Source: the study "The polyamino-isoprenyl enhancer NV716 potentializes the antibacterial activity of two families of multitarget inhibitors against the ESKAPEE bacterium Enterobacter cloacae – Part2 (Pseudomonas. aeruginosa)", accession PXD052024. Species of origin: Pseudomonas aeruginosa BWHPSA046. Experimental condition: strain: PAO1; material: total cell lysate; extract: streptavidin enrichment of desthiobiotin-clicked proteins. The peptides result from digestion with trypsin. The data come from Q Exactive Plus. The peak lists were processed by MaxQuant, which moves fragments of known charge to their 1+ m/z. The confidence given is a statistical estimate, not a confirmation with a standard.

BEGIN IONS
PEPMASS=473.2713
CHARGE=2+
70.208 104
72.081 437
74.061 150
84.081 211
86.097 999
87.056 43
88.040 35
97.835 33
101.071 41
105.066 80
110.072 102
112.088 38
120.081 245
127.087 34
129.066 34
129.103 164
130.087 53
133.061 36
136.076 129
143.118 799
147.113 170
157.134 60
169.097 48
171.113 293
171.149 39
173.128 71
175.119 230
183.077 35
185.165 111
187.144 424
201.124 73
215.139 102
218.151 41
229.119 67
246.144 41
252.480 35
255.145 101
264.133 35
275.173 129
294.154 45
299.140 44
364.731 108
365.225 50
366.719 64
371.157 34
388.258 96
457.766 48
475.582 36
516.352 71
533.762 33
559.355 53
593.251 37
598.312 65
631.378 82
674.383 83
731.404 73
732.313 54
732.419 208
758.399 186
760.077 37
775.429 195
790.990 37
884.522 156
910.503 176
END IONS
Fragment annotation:
86.097: L/I immonium
143.118: a(2)
171.113: b(2)
84.081: K-NH3 immonium
775.429: y(7)
758.399: y(7)-NH3
147.113: y(1)
129.103: y(1)-H2O
74.061: T immonium
275.173: y(3)
388.258: y(4)
674.383: y(6)
201.124: y(2)-NH3
130.087: y(1)-NH3
559.355: y(5)
218.151: y(2)
88.040: D immonium
Candidates, best first:
* GLTDK[+43.0058]IGAK (good, 90%)
Precursor mass error: -1.1 ppm
Bond coverage: 7 of 8
From protein: Enolase (eno, Q9HXZ5)
Residues: 302-310
Taxon: Pseudomonas aeruginosa
Observed mass: 944.528 Da